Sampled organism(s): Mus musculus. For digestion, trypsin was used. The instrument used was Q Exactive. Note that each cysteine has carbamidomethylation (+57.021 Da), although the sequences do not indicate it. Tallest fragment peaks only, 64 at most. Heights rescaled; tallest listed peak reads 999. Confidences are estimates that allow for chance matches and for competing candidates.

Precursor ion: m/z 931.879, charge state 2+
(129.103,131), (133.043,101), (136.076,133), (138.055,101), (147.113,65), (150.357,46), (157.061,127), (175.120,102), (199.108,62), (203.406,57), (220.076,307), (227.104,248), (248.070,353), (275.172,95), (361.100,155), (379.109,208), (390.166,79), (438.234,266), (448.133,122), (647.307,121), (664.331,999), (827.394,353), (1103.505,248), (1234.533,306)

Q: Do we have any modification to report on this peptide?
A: No, nothing to report.

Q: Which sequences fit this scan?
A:
  CSMSYMFEYPEYQK	very strong

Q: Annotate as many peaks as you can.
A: 147.113 (y1); 275.172 (y2); 438.234 (y3); 664.331 (y5); 827.394 (y6); 1103.505 (y8); 1234.533 (y9); 248.070 (b2); 379.109 (b3); 129.103 (y1-H2O); 647.307 (y5-NH3); 361.100 (b3-H2O); 448.133 (b4-H2O); 133.043 (a1); 220.076 (a2); 199.108 (internal PE-CO); 227.104 (internal PE); 390.166 (internal EYP); 136.076 (immonium Y)

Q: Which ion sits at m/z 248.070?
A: The annotation at m/z 248.070 is b2, which stands for the first 2 residues (CS), charge 1+.